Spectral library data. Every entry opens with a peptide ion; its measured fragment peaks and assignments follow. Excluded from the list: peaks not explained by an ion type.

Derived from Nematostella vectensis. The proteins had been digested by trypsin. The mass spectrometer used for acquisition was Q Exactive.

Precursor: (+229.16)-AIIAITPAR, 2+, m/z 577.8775
112.0868 10 Imm-R-NH3
141.1016 5 int PA-CO
157.1078 3 y1-H2O+
157.1326 2 int IA-CO
158.0918 9 y1-NH3+
169.0965 13 int PA
171.1123 2 int TP-CO
175.1183 70 y1+
185.1277 2 int IA
197.1276 2 int IT-H2O
199.1070 2 int TP
215.1381 2 int IT
227.1745 2 int II
229.1286 7 y2-NH3+
230.1692 100 intact tag
270.1435 2 int TPA
273.2111 19 a1+
286.1753 2 int AIT
298.2105 3 int IIA
301.2059 46 b1+
326.1808 40 y3-NH3+
343.2072 13 y3+
386.2948 11 a2+
414.2896 36 b2+
427.2289 8 y4-NH3+
444.2554 7 y4+
499.3785 4 a3+
527.3732 32 b3+
557.3372 7 y5+
568.8699 8 precursor-H2O++
598.4099 63 b4+
628.3751 18 y6+
683.4986 5 a5+
711.4931 37 b5+
741.4590 25 y7+
784.5457 2 a6+
794.5300 8 b6-H2O+
812.5403 25 b6+
854.5419 26 y8+
ID confidence: 0.99